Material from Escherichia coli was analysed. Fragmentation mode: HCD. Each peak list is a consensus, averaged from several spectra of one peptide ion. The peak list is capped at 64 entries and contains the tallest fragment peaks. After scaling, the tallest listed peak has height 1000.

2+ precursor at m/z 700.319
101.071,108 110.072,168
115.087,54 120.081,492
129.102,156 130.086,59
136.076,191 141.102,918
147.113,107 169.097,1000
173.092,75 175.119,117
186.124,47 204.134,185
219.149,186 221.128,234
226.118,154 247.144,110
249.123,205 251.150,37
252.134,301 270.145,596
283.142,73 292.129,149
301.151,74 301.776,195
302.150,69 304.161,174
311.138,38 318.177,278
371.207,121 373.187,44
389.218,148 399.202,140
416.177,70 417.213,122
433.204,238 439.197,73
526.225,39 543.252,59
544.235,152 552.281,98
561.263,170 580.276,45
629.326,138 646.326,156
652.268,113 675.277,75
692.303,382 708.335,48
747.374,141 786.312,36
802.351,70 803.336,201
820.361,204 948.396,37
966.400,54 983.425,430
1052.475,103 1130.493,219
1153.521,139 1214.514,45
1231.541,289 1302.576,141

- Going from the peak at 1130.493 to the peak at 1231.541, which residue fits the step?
  Observed 101.048, residue mass 101.048, matched to threonine (T).

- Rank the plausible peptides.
  PATFYQMQDNGK
Match confidence: 0.99

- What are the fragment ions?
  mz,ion
101.071,Imm-Q
120.081,Imm-F
129.102,y1-H2O
130.086,y1-NH3
136.076,Imm-Y
141.102,a2
147.113,y1
169.097,b2
173.092,int AT
186.124,y2-H2O
204.134,y2
221.128,int TF-CO
249.123,int TF
252.134,b3-H2O
270.145,b3
283.142,int FY-CO
292.129,int YQ
301.151,y3-NH3
311.138,int FY
318.177,y3
389.218,a4
399.202,b4-H2O
416.177,y4-NH3
417.213,b4
433.204,y4
439.197,int FYQ
543.252,y5-H2O
544.235,y5-NH3
552.281,a5
561.263,y5
580.276,b5
675.277,y6-NH3
692.303,y6
708.335,b6
802.351,y7-H2O
803.336,y7-NH3
820.361,y7
966.400,y8-NH3
983.425,y8
1130.493,y9
1214.514,y10-NH3
1231.541,y10
1302.576,y11

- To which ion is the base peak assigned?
  m/z: 169.097 | Ion: b2 | Description: the first 2 residues (PA), charge 1+